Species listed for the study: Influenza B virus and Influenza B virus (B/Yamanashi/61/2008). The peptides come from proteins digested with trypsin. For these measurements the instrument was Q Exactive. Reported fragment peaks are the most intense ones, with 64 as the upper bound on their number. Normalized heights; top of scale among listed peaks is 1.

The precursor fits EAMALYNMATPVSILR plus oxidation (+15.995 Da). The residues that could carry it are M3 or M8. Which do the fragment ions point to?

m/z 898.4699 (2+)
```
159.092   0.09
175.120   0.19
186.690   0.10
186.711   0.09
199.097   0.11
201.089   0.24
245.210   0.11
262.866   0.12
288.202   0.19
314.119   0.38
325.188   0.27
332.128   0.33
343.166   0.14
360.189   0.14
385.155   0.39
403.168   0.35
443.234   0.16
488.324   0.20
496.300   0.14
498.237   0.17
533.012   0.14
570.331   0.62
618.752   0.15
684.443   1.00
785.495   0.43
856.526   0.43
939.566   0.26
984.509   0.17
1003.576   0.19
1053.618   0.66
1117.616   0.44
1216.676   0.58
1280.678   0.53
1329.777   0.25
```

Putting the modification on M8 matches b4 at 403.168, y10 at 1117.616 and y11 at 1280.678; putting it on M3 does not. The modified site is M8, giving EAMALYNM[+15.9949]ATPVSILR.

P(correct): 0.99
Fragment assignments: 684.443 (y6); 1053.618 (y10-CH4SO); 1216.676 (y11-CH4SO); 1280.678 (y11); 1117.616 (y10); 856.526 (y8); 785.495 (y7); 385.155 (b4-H2O); 314.119 (b3-H2O); 403.168 (b4); 332.128 (b3); 939.566 (y9-CH4SO); 201.089 (b2); 488.324 (y4); 1003.576 (y9); 175.120 (y1); 288.202 (y2); 498.237 (b5-H2O)